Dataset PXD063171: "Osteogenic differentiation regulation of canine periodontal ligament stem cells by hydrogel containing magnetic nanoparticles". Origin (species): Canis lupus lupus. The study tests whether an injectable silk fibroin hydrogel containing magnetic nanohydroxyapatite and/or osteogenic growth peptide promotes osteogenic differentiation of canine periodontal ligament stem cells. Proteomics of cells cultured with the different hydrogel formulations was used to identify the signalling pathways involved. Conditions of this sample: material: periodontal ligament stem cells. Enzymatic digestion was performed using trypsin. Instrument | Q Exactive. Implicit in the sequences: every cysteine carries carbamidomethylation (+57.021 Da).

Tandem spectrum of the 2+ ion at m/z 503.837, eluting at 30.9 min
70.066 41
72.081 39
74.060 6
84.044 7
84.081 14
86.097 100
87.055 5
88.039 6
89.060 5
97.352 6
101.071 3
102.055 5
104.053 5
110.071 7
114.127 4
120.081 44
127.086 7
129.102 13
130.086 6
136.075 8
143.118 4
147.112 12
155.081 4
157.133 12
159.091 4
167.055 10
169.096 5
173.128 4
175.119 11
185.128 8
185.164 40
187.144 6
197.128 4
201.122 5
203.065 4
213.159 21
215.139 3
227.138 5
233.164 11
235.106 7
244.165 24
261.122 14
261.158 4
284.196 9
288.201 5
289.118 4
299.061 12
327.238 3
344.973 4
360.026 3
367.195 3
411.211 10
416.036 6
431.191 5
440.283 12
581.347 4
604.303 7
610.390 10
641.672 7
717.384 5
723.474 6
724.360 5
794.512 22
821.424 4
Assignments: 147.112 y1+ +K, 244.165 y2+ +P, 440.283 y4+ +PV, 610.390 y6+ +GL, 723.474 y7+ +L, 794.512 y8+ +A, 213.159 b2+ +VI, 284.196 b3+ +A, 129.102 y1-H2O+, 130.086 y1-NH3+, 227.138 y2-NH3+, 185.164 a2+, 157.133 internal IA-CO, 185.128 internal IA, 197.128 internal PV, 70.066 imm(P), 72.081 imm(V), 84.081 imm(K-NH3), 86.097 imm(L/I)
Candidates:
- VIALGLPVPK (99%)
PTMs: none
Formula: C49H87N11O11
Calculated monoisotopic mass: 1005.6587 Da
Intensity explained: 57%